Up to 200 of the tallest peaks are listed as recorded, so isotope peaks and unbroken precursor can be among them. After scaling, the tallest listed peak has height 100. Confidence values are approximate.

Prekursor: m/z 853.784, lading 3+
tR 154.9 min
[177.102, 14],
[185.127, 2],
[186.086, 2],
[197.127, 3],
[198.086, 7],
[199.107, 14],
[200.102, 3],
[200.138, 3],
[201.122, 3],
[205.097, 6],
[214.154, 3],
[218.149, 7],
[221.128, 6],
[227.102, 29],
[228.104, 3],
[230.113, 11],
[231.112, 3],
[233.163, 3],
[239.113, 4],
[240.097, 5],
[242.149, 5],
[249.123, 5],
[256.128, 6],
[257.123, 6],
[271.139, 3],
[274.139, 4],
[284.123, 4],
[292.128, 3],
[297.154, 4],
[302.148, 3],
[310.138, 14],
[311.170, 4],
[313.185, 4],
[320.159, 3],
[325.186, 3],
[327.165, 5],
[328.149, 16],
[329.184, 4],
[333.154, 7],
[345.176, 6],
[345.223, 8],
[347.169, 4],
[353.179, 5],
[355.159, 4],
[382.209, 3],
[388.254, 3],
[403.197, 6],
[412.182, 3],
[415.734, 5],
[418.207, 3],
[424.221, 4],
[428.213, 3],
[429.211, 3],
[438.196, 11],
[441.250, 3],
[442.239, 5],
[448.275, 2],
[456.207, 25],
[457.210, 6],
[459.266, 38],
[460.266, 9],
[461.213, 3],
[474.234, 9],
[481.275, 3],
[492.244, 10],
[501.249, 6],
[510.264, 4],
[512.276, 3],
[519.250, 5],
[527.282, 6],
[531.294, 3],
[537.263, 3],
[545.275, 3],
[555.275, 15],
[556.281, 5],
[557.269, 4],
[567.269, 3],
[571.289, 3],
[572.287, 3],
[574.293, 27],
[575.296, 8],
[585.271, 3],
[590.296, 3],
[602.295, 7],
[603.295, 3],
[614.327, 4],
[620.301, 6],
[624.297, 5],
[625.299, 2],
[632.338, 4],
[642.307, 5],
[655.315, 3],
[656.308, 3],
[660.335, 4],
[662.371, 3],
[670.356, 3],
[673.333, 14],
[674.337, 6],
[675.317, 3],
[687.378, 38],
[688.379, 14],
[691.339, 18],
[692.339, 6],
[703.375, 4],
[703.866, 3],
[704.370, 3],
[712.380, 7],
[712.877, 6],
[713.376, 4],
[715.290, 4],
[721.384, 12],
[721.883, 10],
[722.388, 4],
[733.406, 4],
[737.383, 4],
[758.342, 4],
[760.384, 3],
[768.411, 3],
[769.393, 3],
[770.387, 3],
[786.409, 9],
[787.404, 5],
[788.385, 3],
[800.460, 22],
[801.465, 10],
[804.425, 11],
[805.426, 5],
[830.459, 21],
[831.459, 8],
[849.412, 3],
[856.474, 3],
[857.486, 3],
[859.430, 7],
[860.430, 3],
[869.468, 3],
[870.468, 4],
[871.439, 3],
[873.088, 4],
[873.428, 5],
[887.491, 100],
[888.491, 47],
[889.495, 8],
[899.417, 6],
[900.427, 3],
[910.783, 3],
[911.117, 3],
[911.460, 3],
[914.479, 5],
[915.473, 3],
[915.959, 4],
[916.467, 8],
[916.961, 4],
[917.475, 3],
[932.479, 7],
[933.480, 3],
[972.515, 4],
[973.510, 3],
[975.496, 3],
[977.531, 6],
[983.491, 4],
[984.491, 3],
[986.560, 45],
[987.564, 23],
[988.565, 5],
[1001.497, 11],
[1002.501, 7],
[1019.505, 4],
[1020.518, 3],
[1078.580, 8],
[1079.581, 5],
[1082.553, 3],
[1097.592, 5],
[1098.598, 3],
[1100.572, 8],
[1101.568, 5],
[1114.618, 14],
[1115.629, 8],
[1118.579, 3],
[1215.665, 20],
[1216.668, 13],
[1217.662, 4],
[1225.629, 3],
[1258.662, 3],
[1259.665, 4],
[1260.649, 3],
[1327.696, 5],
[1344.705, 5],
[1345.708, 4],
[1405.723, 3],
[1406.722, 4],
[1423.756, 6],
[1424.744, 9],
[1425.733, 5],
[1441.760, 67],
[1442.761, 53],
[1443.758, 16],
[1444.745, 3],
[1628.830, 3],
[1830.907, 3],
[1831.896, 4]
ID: TATFAQALQSVPETQVSILDNGLR (firm, 99%)
PTMs: none
Chemical formula: C111H183N31O38
Theoretical neutral mass: 2558.3340 Da
Bond coverage: 18 of 23
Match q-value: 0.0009
Protein match: Cytochrome b-c1 complex subunit 1, mitochondrial (Uqcrc1, Q9CZ13)
Residues: 35-58
Protein's organism: Mus musculus
Precursor neutral mass: 2558.330 Da
Termini: one end was not made by the enzyme
Stretches of unproven order: T1-T3, F4-A5, G22-R24
Fragment assignments: y3 = 345.223 | y4 = 459.266 | y5 = 574.293 | y6 = 687.378 | y7 = 800.460 | y8 = 887.491 | y9 = 986.560 | y10 = 1114.618 | y11 = 1215.665 | y12 = 1344.705 | y13 = 1441.760 | y13++ = 721.384 | b3 = 274.139 | b5 = 492.244 | b6 = 620.301 | b7 = 691.339 | b8 = 804.425 | b9 = 932.479 | b10 = 1019.505 | b11 = 1118.579 | y4-NH3 = 442.239 | y5-NH3 = 557.269 | y6-NH3 = 670.356 | y8-NH3 = 870.468 | y10-NH3 = 1097.592 | y13-H2O = 1423.756 | y13-NH3 = 1424.744 | y13-H2O++ = 712.380 | b3-H2O = 256.128 | b4-H2O = 403.197 | b5-H2O = 474.234 | b6-H2O = 602.295 | b7-H2O = 673.333 | b8-H2O = 786.409 | b9-H2O = 914.479 | b10-H2O = 1001.497 | b11-H2O = 1100.572 | internal-AL = 185.127 | internal-VP = 197.127 | internal-PE-CO = 199.107 | internal-AQ = 200.102 | internal-SI = 201.122 | internal-LQ-CO = 214.154 | internal-TF-CO = 221.128 | internal-PE = 227.102 | internal-TQ = 230.113 | internal-TF-H2O = 231.112 | internal-LQ = 242.149 | internal-TF = 249.123 | internal-AQA = 271.139 | internal-ATF-H2O = 302.148 | internal-PET-H2O = 310.138 | internal-QAL = 313.185 | internal-ATF = 320.159 | internal-PET = 328.149 | internal-FAQ = 347.169 | internal-FAQA = 418.207 | internal-PETQ = 456.207 | internal-PETQV = 555.275 | internal-PETQVS = 642.307 | internal-PE iso1 = 228.104 | internal-PETQ iso1 = 457.210 | y4 iso1 = 460.266 | internal-PETQV iso1 = 556.281 | y5 iso1 = 575.296 | b6-H2O iso1 = 603.295 | b7-H2O iso1 = 674.337 | y6 iso1 = 688.379 | b7 iso1 = 692.339 | y13-H2O++ iso1 = 712.877 | y13-H2O++ iso2 = 713.376 | y13++ iso1 = 721.883 | y13++ iso2 = 722.388 | y7 iso1 = 801.465 | b8 iso1 = 805.426 | y8 iso1 = 888.491 | y8 iso2 = 889.495 | b9 iso1 = 933.480 | y9 iso1 = 987.564 | y9 iso2 = 988.565 | b10-H2O iso1 = 1002.501 | y10-NH3 iso1 = 1098.598 | b11-H2O iso1 = 1101.568 | y10 iso1 = 1115.629 | y11 iso1 = 1216.668 | y11 iso2 = 1217.662 | y12 iso1 = 1345.708 | y13 iso1 = 1442.761 | y13 iso2 = 1443.758

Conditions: The sample was taken from Mus musculus. Experimental condition: genotype: wild type. The sample was digested using trypsin. The mass spectrometer used was Q Exactive Plus, with HCD as the fragmentation method.